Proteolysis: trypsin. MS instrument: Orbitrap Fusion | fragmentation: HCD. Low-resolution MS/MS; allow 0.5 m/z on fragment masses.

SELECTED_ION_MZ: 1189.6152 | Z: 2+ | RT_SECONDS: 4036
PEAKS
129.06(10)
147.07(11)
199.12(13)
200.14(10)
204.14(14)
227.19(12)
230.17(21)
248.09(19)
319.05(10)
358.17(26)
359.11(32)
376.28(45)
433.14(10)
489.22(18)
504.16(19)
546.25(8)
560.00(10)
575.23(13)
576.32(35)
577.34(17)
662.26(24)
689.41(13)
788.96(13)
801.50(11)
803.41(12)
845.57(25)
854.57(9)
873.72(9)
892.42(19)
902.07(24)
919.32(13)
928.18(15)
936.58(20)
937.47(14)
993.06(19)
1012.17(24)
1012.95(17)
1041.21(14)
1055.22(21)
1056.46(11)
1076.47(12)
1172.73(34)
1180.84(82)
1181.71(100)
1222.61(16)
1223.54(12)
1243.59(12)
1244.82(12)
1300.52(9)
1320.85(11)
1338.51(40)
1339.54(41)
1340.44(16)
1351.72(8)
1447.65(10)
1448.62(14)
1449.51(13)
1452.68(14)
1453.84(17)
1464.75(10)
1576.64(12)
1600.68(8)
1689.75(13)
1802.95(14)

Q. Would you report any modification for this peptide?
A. No, nothing to report.

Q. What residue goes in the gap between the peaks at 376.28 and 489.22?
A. Gap: 112.94 | Match: leucine or isoleucine (L/I) | Residue mass: 113.08

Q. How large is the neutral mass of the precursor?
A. 2377.216 Da, where the mass equals 2 times (m/z − 1.00728).

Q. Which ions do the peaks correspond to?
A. y1 = 147.07; y2 = 248.09; y3 = 376.28; y4 = 489.22; y5 = 576.32; y6 = 689.41; y7 = 803.41; y11 = 1222.61; y12 = 1351.72; y13 = 1464.75; y15 2+ = 854.57; y18 2+ = 1012.17; y19 2+ = 1076.47; b2 = 227.19; b11 = 1243.59; b12 = 1300.52; b13 = 1447.65; b15 = 1689.75; b16 = 1802.95; b16 2+ = 902.07; y1-H2O = 129.06; y2-H2O = 230.17; y3-H2O = 358.17; y3-NH3 = 359.11; a2 = 199.12; b15 2+ or y15-H2O 2+ = 845.57; p-H2O 2+ = 1180.84; y5 iso1 = 577.34; y11 iso1 = 1223.54

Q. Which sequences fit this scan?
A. LLEGEESRLESGFQNLSIQTK
Confidence: secure

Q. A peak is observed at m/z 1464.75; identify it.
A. The peak at m/z 1464.75 comes from y13, that is, the last 13 residues (LESGFQNLSIQTK), charge 1+.

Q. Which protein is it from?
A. Keratin, type II cytoskeletal 8 (P08776), residues 402 to 422 (shared; other genes: 2).

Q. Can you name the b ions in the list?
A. b2, b11, b12, b13, b15 and b16.

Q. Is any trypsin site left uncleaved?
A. The enzyme failed to cut after R8, giving a count of 1.